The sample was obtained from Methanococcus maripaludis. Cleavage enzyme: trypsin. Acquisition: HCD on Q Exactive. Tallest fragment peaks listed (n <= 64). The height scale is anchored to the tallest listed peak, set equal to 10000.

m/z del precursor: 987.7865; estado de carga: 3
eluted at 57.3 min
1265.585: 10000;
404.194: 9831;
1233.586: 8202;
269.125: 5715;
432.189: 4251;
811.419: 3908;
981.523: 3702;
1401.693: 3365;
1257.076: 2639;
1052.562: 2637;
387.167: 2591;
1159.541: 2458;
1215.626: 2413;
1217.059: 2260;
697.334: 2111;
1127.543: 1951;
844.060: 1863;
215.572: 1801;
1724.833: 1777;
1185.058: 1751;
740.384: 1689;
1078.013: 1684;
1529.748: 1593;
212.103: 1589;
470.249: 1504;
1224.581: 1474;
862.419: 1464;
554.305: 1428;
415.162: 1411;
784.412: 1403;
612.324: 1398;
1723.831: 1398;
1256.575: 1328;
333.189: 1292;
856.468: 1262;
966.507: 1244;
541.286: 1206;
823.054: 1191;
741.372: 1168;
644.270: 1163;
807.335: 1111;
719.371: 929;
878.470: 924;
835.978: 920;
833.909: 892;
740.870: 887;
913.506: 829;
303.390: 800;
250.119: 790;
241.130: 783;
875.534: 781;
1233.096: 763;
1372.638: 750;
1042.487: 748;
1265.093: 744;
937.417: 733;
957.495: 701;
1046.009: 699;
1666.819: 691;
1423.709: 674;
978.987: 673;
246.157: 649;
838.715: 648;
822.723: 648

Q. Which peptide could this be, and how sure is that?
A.
1. GPNYPN[+0.9840]YAM[+15.9949]NVGHQGEYAGIAQAAHSAR (prob. 0.99)

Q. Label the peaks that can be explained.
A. 246.157 = y(2) +AR; 333.189 = y(3) +S; 470.249 = y(4) +H; 541.286 = y(5) +A; 612.324 = y(6) +A; 740.384 = y(7) +Q; 811.419 = y(8) +A; 981.523 = y(10) +GI; 1052.562 = y(11) +A; 1215.626 = y(12) +Y; 1401.693 = y(14) +GE; 1529.748 = y(15) +Q; 1666.819 = y(16) +H; 833.909 = y(16)++; 1723.831 = y(17) +G; 862.419 = y(17)++; 1042.487 = y(20)++ +M[+15.9949]NV; 1078.013 = y(21)++ +A; 1159.541 = y(22)++ +Y; 1217.059 = y(23)++ +N[+0.9840]; 1265.585 = y(24)++ +P; 269.125 = b(3) +GPN; 432.189 = b(4) +Y; 644.270 = b(6) +PN[+0.9840]; 807.335 = b(7) +Y; 1046.009 = y(21)-CH4SO++; 1127.543 = y(22)-CH4SO++; 1185.058 = y(23)-CH4SO++; 1233.586 = y(24)-CH4SO++; 1256.575 = y(24)-H2O++; 1257.076 = y(24)-NH3++; 415.162 = b(4)-NH3; 241.130 = a(3); 404.194 = a(4); 212.103 = internal PN; 1724.833 = y(17) isotope

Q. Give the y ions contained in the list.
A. y2, y3, y4, y5, y6, y7, y8, y10, y11, y12, y14, y15, y16, y17, y20, y21, y22, y23 and y24.

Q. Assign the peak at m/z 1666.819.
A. Identity of m/z 1666.819: y(16) - the last 16 residues (HQGEYAGIAQAAHSAR), charge 1+.

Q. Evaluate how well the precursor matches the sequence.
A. Theoretical m/z 987.7826; mass error +3.9 ppm.

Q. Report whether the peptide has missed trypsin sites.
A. No.